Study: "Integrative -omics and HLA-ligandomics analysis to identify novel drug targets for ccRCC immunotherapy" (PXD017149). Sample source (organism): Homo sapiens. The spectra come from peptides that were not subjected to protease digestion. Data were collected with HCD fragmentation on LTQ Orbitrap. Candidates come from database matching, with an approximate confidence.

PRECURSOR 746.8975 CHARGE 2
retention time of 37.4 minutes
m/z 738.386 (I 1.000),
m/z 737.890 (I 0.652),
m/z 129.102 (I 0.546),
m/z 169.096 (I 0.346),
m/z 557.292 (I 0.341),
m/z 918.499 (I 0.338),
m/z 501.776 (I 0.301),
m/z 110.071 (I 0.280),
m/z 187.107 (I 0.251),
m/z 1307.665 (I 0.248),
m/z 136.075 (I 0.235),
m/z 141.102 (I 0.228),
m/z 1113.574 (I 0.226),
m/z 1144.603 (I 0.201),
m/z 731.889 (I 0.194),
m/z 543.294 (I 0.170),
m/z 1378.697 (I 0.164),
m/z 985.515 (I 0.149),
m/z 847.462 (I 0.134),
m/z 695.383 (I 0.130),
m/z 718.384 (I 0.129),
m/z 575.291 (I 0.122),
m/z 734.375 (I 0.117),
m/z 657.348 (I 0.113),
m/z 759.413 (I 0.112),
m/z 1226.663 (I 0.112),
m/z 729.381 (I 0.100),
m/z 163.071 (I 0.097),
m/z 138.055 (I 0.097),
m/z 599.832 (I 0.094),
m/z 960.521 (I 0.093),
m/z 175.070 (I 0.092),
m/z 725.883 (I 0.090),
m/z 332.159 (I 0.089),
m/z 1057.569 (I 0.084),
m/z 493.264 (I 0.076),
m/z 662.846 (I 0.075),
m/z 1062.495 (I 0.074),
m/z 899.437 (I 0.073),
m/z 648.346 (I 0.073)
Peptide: PAYSRALSRQLSSG (very high, 99%)
Calculated monoisotopic mass: 1491.7794 Da
Precursor error: +0.7 ppm
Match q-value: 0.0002
Source protein: Heat shock protein beta-1 (HSPB1, P04792)
Residues: 71-84
Annotation: 738.386 [precursor-NH3 2+], 737.890 [precursor-H2O 2+], 169.096 [b2], 918.499 [y9], 501.776 [b9 2+], 1307.665 [y12-NH3], 136.075 [immonium Y], 141.102 [a2], 1113.574 [b10-NH3], 1144.603 [y11-NH3], 1378.697 [y13-NH3], 985.515 [b9-NH3], 847.462 [y8], 575.291 [b5], 734.375 [y7], 657.348 [b12-NH3 2+], 759.413 [b7], 1226.663 [b11-NH3], 163.071 [y2], 175.070 [int. SS], 332.159 [b3], 1057.569 [y10-NH3], 493.264 [b9-NH3 2+], 662.846 [y12 2+]